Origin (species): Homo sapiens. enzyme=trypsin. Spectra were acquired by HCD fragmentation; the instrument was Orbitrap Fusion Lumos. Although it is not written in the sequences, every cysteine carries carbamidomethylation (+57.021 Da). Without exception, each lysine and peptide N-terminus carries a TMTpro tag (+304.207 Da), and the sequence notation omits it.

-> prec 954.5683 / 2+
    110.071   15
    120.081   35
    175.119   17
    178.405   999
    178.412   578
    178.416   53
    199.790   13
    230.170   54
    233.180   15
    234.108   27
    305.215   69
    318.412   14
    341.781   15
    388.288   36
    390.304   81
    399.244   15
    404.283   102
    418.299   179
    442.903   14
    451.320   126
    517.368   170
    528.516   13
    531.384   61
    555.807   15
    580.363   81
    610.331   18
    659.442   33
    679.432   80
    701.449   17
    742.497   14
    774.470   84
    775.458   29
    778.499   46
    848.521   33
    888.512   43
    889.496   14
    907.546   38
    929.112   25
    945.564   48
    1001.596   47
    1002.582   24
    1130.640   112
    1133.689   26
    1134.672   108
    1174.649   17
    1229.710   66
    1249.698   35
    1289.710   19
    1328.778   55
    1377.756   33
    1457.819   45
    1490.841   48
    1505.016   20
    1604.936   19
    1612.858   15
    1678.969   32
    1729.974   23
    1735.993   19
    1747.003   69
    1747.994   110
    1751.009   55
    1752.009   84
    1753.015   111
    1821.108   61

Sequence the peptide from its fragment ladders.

At charge 2+, a precursor m/z of 954.5683 gives a neutral mass of 1907.122 Da.

y ions read from the C-terminal end; the starting point is water plus a proton (19.018):
y1 451.320: +432.302 = K(+304.21)
y2 580.363: +129.043 = E
y3 679.432: +99.069 = V
y4 778.499: +99.067 = V
y5 907.546: +129.047 = possibly E
y? 1134.672: +227.126 = possibly A + R, or L/I + N, or Q + V
y? 1249.698: +115.026 = D
y? 1377.756: +128.058 = Q
y? 1490.841: +113.085 = L/I
From the last y ion up to MH+: 417.29 = L/I with the terminal +304.21

Reading the b ions from the N-terminus, with a proton (1.007) as the start:
b1 418.299: +417.292 = L/I with the terminal +304.21
b2 531.384: +113.085 = L/I
b3 659.442: +128.058 = Q
b4 774.470: +115.028 = D
b? 888.512: +114.042 = possibly N, or G + G
b? 1001.596: +113.084 = L/I
b? 1130.640: +129.044 = possibly E
b? 1229.710: +99.070 = V
b? 1328.778: +99.068 = V
b? 1457.819: +129.041 = E
Last b ion to MH+ minus water: 432.30 = K(+304.21)

From these steps alone: LLQD[114.042 Da]L[129.044 Da]VVEK. L = Leu or Ile.

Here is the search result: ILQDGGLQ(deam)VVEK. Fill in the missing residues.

114.042: GG, 114.043 by calculation
129.044: Q(deam), 129.043 by calculation
Calculated mass 1907.122 Da; observed 1907.122 Da.

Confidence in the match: 99%
Fragment matches: cleaved tag 305.215, a1 390.304, b1 418.299, y1 451.320, b2 531.384, y2 580.363, b3 659.442, y3 679.432, b4 774.470, y4 778.499, b6 888.512, y5 907.546, p-H2O²⁺ 945.564, b7 1001.596, b8 1130.640, y8 1134.672, b9 1229.710, y9 1249.698, b10 1328.778, y10 1377.756, b11 1457.819, y11 1490.841